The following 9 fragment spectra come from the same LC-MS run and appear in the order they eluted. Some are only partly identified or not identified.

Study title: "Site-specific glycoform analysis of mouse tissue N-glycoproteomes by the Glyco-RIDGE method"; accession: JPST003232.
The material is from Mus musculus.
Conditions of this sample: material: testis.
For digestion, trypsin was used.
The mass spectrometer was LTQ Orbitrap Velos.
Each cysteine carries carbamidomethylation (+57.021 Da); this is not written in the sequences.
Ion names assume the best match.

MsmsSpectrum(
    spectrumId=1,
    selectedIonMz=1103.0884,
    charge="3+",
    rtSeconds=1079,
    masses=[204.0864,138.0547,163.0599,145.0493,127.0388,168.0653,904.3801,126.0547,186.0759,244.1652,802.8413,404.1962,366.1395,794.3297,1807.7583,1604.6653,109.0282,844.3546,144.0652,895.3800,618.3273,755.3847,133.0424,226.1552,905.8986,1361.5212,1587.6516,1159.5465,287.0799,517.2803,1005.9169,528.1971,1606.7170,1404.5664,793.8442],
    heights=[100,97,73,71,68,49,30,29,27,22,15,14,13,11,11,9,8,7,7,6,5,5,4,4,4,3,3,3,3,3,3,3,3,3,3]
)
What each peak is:
oxonium HexNAc	204.0864
oxonium HexNAc fragment	138.0547
oxonium HexNAc-2H2O	168.0653
Y1++	904.3801
oxonium HexNAc-H2O	186.0759
y2	244.1652
Y0++	802.8413
y3	404.1962
oxonium HexHexNAc	366.1395
Y1	1807.7583
Y0	1604.6653
oxonium HexNAc fragment	144.0652
y5	618.3273
y6	755.3847
immonium C(cam)	133.0424
y2-H2O	226.1552
b12	1361.5212
b3-H2O	287.0799
y4	517.2803
Y2++	1005.9169
oxonium Hex2HexNAc	528.1971
ID: GSCNTESN(+1702.58)HTLCPK, probability 0.90
Chemical formula: C126H207N23O75S2

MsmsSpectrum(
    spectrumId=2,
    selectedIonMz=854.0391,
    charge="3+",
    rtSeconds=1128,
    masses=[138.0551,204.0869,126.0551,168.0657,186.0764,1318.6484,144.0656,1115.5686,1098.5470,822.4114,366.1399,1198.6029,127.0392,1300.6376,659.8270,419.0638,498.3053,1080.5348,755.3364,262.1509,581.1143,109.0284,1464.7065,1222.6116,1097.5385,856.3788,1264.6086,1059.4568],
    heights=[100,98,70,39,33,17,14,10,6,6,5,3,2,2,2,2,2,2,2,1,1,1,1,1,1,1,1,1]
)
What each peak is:
oxonium HexNAc fragment	138.0551
oxonium HexNAc	204.0869
oxonium HexNAc-2H2O	168.0657
oxonium HexNAc-H2O	186.0764
Y1	1318.6484
oxonium HexNAc fragment	144.0656
Y0	1115.5686
oxonium HexHexNAc	366.1399
Y1++	659.8270
y4	498.3053
b7	755.3364
Y1+Fuc	1464.7065
b8	856.3788
ID: STEVSN(+1444.53)HTLK, probability 0.90
Chemical formula: C102H170N18O57

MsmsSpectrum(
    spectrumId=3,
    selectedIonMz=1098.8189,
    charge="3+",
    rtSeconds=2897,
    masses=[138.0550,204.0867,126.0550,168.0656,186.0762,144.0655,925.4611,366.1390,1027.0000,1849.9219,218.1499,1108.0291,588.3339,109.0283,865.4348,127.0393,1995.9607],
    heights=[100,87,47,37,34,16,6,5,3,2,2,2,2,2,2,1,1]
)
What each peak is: none made
ID: unidentified

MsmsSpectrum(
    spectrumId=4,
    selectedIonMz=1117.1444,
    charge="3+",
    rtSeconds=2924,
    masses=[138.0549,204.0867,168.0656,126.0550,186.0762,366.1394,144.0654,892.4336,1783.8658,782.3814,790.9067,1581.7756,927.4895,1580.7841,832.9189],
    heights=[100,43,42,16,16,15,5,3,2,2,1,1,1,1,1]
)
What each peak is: none made
ID: unassigned

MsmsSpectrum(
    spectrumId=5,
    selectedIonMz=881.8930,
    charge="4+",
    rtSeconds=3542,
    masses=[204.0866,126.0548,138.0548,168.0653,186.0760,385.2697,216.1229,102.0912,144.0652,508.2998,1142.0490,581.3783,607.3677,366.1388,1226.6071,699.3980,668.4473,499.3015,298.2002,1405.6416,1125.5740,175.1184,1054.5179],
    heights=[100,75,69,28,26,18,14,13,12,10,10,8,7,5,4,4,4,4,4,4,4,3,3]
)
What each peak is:
oxonium HexNAc	204.0866
oxonium HexNAc fragment	138.0548
oxonium HexNAc-2H2O	168.0653
oxonium HexNAc-H2O	186.0760
oxonium HexNAc fragment	144.0652
y4	508.2998
Y1++	1142.0490
y5	607.3677
oxonium HexHexNAc	366.1388
y12	1226.6071
Y4++	1405.6416
y11	1125.5740
y1	175.1184
y10	1054.5179
ID: AGSPWINQTAGTSSDVPVHR, glycosylated (about 1445 Da of glycan, composition uncertain), probability 0.90

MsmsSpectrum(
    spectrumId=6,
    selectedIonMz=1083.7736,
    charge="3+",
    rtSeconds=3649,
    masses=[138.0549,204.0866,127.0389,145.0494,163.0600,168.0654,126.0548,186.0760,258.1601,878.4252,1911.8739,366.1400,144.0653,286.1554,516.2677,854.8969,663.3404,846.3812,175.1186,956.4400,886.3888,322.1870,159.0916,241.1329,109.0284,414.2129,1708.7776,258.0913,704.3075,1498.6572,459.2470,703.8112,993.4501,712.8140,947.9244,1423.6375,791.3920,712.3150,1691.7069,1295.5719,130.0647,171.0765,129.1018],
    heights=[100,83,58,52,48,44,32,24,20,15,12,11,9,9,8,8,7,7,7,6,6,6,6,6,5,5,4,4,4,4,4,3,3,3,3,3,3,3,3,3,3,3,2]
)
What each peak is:
oxonium HexNAc fragment	138.0549
oxonium HexNAc	204.0866
oxonium HexNAc-2H2O	168.0654
oxonium HexNAc-H2O	186.0760
a2	258.1601
y7	878.4252
Y1	1911.8739
oxonium HexHexNAc	366.1400
oxonium HexNAc fragment	144.0653
b2	286.1554
y4	516.2677
Y0++	854.8969
y5	663.3404
y1	175.1186
Y1++	956.4400
y2	322.1870
immonium W	159.0916
b3	414.2129
Y0	1708.7776
y12-NH3++ iso1	704.3075
y3	459.2470
y12-NH3++	703.8112
y8	993.4501
y12++ iso1	712.8140
y12	1423.6375
y6	791.3920
y12++	712.3150
y11	1295.5719
ID: WVQSTN(+1540.53)DSQFGHFR, probability 0.90
Chemical formula: C134H201N25O68

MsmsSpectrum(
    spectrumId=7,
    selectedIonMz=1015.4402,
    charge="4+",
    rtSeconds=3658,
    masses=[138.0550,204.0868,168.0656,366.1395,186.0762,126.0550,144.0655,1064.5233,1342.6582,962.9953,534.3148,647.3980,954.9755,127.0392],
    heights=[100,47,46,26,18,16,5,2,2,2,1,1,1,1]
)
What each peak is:
oxonium HexNAc fragment	138.0550
oxonium HexNAc	204.0868
oxonium HexNAc-2H2O	168.0656
oxonium HexHexNAc	366.1395
oxonium HexNAc-H2O	186.0762
oxonium HexNAc fragment	144.0655
Y1++	1064.5233
y11	1342.6582
Y0++	962.9953
y4	534.3148
y5	647.3980
ID: LQNNISYQMADIHHLK with an N-glycan of about 2134 Da, composition not settled, probability 0.90

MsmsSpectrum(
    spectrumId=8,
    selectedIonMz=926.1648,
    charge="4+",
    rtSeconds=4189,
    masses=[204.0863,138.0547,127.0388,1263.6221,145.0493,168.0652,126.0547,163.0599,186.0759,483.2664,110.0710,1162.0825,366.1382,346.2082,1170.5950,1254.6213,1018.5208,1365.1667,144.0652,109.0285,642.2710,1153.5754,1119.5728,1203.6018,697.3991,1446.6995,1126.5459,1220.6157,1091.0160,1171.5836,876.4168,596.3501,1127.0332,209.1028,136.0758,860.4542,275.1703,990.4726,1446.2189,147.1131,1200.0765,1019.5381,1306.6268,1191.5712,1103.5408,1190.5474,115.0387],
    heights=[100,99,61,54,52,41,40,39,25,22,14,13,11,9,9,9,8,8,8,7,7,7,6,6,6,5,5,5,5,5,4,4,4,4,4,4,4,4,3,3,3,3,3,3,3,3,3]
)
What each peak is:
oxonium HexNAc	204.0863
oxonium HexNAc fragment	138.0547
Y1++	1263.6221
oxonium HexNAc-2H2O	168.0652
oxonium HexNAc-H2O	186.0759
y4	483.2664
immonium H	110.0710
Y0++	1162.0825
oxonium HexHexNAc	366.1382
y3	346.2082
y9	1018.5208
Y2++	1365.1667
oxonium HexNAc fragment	144.0652
y10	1119.5728
y11-NH3	1203.6018
y6	697.3991
b14-NH3	1446.6995
y11	1220.6157
b8	876.4168
y5	596.3501
internal-HA	209.1028
immonium Y	136.0758
y7	860.4542
y2	275.1703
b9	990.4726
y1	147.1131
b10	1103.5408
ID: ADGSFRLEN(+1378.48)ITTGTYTIHAQK, probability 0.90
Chemical formula: C153H245N31O74

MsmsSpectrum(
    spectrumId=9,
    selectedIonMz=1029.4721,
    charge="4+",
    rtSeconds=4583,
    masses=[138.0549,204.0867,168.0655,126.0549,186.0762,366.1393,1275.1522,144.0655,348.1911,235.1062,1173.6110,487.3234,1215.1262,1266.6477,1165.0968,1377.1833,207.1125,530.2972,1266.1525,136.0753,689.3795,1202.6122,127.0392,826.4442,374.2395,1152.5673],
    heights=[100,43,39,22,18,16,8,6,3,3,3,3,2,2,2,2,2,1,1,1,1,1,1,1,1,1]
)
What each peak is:
oxonium HexNAc fragment	138.0549
oxonium HexNAc	204.0867
oxonium HexNAc-2H2O	168.0655
oxonium HexNAc-H2O	186.0762
oxonium HexHexNAc	366.1393
Y1++	1275.1522
oxonium HexNAc fragment	144.0655
b3	348.1911
b2	235.1062
Y0++	1173.6110
y4	487.3234
a2	207.1125
b5-H2O	530.2972
y6	689.3795
y7	826.4442
y3	374.2395
ID: SFLLSLAALHDNHTHSDIQVK, glycosylated (about 1769 Da of glycan, composition uncertain), probability 0.90